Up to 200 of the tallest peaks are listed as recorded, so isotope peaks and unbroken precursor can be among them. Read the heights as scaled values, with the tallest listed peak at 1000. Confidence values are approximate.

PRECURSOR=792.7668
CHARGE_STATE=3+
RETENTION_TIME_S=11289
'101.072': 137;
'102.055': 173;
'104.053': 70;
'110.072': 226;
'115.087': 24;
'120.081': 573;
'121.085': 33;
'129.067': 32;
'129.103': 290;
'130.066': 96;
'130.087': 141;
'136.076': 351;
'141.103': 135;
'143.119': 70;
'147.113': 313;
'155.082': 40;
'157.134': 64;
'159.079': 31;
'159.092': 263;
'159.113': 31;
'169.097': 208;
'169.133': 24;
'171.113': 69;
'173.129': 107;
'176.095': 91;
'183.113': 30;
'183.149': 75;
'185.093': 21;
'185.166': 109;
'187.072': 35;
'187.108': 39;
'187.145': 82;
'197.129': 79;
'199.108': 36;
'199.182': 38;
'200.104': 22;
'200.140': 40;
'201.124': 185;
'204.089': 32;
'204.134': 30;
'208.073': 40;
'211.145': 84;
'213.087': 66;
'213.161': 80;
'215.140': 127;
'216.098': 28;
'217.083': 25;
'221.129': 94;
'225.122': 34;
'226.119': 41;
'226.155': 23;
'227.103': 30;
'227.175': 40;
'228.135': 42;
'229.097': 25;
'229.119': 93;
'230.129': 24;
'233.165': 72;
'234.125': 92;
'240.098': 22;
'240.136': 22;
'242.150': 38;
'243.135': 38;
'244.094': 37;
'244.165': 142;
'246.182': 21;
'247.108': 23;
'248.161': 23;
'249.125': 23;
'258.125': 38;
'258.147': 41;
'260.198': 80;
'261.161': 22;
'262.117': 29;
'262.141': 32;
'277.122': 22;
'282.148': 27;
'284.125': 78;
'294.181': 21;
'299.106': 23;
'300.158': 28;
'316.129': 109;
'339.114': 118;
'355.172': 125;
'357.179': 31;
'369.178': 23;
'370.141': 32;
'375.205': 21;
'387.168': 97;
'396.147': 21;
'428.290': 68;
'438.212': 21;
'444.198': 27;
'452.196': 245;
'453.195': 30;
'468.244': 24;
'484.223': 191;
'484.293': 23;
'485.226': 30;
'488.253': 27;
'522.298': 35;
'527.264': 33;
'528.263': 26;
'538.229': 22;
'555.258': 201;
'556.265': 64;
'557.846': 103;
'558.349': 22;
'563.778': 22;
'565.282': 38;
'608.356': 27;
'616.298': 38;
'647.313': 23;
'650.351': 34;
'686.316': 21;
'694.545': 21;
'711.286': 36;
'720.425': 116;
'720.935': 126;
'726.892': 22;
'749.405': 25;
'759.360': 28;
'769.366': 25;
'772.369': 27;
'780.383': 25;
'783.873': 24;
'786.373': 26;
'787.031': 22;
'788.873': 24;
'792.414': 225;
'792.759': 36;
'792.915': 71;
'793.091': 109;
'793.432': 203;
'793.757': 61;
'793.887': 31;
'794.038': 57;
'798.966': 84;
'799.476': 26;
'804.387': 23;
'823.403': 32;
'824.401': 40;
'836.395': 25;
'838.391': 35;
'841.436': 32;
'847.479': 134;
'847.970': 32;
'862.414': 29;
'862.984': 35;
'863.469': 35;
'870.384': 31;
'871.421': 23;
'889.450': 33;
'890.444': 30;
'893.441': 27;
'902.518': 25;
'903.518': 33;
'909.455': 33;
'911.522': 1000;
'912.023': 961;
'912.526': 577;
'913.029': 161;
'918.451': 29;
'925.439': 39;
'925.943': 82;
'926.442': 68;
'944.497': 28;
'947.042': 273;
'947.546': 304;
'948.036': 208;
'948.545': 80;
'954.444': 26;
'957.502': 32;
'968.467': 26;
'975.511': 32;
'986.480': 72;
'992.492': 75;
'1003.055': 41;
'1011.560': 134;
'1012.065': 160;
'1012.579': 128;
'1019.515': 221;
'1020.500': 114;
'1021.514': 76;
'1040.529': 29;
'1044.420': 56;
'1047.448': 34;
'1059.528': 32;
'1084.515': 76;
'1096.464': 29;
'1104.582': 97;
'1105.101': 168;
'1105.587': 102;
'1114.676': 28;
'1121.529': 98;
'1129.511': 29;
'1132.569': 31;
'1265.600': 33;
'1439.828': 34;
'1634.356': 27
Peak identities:
911.522 y17++
912.023 y17++ isotope
912.526 y17++ 2nd isotope
120.081 immonium F
147.113 y1+
947.546 y18++ isotope
129.103 y1-H2O+
947.042 y18++
159.092 immonium W
169.097 b2+
555.258 b5+
484.223 b4+
102.055 immonium E
913.029 y17++ 3rd isotope
1012.065 y19++ isotope
244.165 y2+
130.087 y1-NH3+
141.103 a2+
1011.560 y19++
355.172 b3+
720.425 y13++
557.846 y10++
1104.582 y20++
387.168 internal AWE
284.125 internal PEG
556.265 b5+ isotope
1003.055 y19-NH3++
862.984 y16++
1439.828 y13+
527.264 a5+
121.085 immonium F isotope
485.226 b4+ isotope
262.117 internal FGG
1114.676 y10+
300.158 internal IDA
902.518 y17-H2O++
226.155 y2-H2O+
558.349 y10++ isotope
375.205 internal IFGG
Peptide candidates:
1. PAWEAPEGVPIDAIIFGGRRPK	90%
Theoretical neutral mass: 2375.2750 Da | Intensity explained: 45% | Bond coverage: 9 of 21 | Taxon: Homo sapiens | Neutral mass: 2375.279 Da | Stretches of unproven order: P1-A2, E7-V9, P10-D12, A13-R20

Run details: Source organism: Homo sapiens. Conditions of this sample: method: Q Exactive, LC-MS/MS. The data were collected using HCD fragmentation.